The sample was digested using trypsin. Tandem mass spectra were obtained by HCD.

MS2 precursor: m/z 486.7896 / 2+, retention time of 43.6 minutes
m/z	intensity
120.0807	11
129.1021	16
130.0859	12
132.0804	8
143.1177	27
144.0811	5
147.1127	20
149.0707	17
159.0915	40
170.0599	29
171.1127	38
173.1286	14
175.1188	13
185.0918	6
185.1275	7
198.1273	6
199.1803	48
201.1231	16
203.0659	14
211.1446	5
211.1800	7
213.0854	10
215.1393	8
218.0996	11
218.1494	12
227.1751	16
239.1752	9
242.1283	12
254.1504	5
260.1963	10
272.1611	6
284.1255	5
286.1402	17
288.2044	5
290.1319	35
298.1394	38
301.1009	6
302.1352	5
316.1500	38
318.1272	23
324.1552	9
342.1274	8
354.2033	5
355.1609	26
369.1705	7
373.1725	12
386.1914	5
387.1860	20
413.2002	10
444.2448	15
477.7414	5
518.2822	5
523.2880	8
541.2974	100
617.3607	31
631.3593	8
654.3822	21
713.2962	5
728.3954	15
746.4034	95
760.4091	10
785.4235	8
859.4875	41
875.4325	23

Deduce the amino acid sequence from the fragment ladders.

The precursor, m/z 486.7896 with charge state 2+, has neutral mass 971.565 Da.

y series, reading in from the C-terminus, initial value water plus a proton (19.018):
y1 175.1188: +156.1010 = R
y2 288.2044: +113.0856 = L/I
y 617.3607: +329.1563 = a gap, not read here
y 746.4034: +129.0427 = E
y 859.4875: +113.0841 = L/I
Whole peptide (MH+) minus the last y ion: 113.08 = L/I

Combined: LLE[gap 329.1563]LR. These steps give only the mass of each gap. L is written for L/I.

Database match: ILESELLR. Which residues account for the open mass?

329.1563: SEL, 329.159 by calculation
Total: 971.565 Da calculated, 971.565 Da from the precursor.

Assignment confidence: 99%
Identified fragments:
175.12  y1
199.18  a2
227.18  b2
288.20  y2
617.36  y5
728.40  y6-H2O
746.40  y6
859.49  y7
Another precursor seems to contribute: WMIPPEAK (2+), giving y1 147.11, y2 218.15, b2 318.13, y4 444.24, y5 541.30, y6 654.38, y7 785.42